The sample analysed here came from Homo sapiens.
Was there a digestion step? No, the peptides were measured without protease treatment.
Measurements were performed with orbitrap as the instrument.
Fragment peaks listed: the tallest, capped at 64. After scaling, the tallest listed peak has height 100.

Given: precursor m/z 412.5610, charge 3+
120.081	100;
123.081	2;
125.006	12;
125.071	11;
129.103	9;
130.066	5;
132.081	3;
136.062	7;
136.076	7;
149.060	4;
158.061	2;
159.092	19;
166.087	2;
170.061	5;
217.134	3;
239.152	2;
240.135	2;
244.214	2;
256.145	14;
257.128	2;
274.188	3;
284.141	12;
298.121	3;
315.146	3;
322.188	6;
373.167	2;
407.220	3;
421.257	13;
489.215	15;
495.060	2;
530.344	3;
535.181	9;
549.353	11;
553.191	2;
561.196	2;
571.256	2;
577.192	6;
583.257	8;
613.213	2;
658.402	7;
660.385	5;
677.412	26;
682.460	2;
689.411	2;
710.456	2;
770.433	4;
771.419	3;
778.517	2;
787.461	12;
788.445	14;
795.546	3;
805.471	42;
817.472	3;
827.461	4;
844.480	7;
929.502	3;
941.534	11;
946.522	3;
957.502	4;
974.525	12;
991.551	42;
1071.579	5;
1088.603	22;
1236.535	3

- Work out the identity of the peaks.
  - 120.08: imm. F
- 159.09: imm. W
- 166.09: y1
- 217.13: a2
- 256.15: int(PW-CO)
- 284.14: int(PW)
- 315.15: int(WQ)
- 322.19: y2
- 421.26: y3
- 549.35: y4
- 660.39: y5-NH3
- 677.41: y5
- 788.45: y6-NH3
- 805.47: y6
- 974.53: y7-NH3
- 991.55: y7
- 1071.58: y8-NH3
- 1088.60: y8

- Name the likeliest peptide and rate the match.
  FPWQQKVRF (near certain)

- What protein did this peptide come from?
  LIM domain kinase 2 (LIMK2, P53671), residues 423 to 431.

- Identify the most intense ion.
  m/z 120.081 is identified as imm. F, representing the immonium ion of phenylalanine.

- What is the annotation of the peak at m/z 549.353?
  m/z 549.353 is identified as y4, representing the last 4 residues (KVRF), charge 1+.